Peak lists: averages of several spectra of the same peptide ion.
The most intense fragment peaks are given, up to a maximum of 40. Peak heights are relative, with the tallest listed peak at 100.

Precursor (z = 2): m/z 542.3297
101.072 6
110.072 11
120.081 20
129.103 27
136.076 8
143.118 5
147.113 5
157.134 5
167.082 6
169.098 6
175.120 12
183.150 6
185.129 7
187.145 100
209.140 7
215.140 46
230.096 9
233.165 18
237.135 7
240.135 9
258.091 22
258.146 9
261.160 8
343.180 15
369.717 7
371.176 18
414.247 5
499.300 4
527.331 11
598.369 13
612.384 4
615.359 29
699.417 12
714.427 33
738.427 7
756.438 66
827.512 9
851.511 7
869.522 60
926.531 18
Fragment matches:
258.146 → y3 +PAA
414.247 → y4 +R
527.331 → y5 +L
598.369 → y6 +A
699.417 → y7 +T
756.438 → y8 +G
869.522 → y9 +L
215.140 → b2 +TL
240.135 → y3-H2O
738.427 → y8-H2O
369.717 → y8-H2O++
851.511 → y9-H2O
187.145 → a2
157.134 → int(AL-CO)
169.098 → int(PA)
185.129 → int(AL)
Candidate: TLLGTALRPAA (firm, 99%)
PTMs: none
Elemental formula: C48H86N14O14
Calculated mass: 1082.6448 Da
Matched intensity: 55%
Backbone bonds with an ion: 7 of 10
Source protein: Formate-dependent phosphoribosylglycinamide formyltransferase (purT, P33221)
Location: 2-12

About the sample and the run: Sampled organism(s): Escherichia coli. Fragmented using HCD.